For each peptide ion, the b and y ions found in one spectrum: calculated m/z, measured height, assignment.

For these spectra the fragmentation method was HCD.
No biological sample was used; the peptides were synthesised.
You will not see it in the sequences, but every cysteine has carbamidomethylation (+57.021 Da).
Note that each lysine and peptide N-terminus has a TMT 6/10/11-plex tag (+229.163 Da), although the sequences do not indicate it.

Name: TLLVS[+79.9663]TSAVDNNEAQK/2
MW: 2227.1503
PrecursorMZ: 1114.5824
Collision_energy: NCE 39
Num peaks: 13
331.22 78 b(1)
376.28 100 y(1)
444.30 94 b(2)
504.33 31 y(2)
557.39 88 b(3)
575.37 34 y(3)
656.45 24 b(4)
704.41 12 y(4)
818.46 12 y(5)
932.50 22 y(6)
1146.60 5 y(8)
1217.63 7 y(9)
1304.66 5 y(10)

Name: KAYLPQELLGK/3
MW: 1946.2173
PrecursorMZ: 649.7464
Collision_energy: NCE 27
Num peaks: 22
376.28 7 y(1)
411.27 17 b(3)^2
433.30 79 y(2)
467.81 95 b(4)^2
507.31 56 y(7)^2
516.34 7 b(5)^2
546.38 57 y(3)
563.86 4 y(8)^2
580.37 33 b(6)^2
587.43 2 b(1)
644.89 100 b(7)^2
645.39 51 y(9)^2
659.47 32 y(4)
701.43 98 b(8)^2
757.97 69 b(9)^2
786.48 8 b(10)^2
788.51 19 y(5)
821.53 7 b(3)
916.57 5 y(6)
934.61 33 b(4)
1013.62 30 y(7)
1126.70 3 y(8)

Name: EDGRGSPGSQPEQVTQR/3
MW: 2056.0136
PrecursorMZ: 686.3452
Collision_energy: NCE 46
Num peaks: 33
175.12 100 y(1)
303.18 21 y(2)
344.18 20 b(4)^2
359.21 30 b(1)
372.70 7 b(5)^2
404.23 33 y(3)
416.21 8 b(6)^2
429.23 4 y(7)^2
474.24 85 b(2)
493.26 17 y(8)^2
503.29 22 y(4)
531.26 15 b(3)
536.77 29 y(9)^2
600.79 78 b(10)^2
631.35 46 y(5)
649.32 9 b(11)^2
687.36 5 b(4)
713.84 38 b(12)^2
744.38 5 b(5)
760.39 24 y(6)
763.89 15 y(14)^2
777.87 20 b(13)^2
792.40 16 y(15)^2
831.42 6 b(6)
849.91 4 y(16)^2
857.45 86 y(7)
941.96 3 b(16)^2
985.51 9 y(8)
1072.54 13 y(9)
1129.56 9 y(10)
1200.58 5 b(10)
1226.61 14 y(11)
1370.67 5 y(13)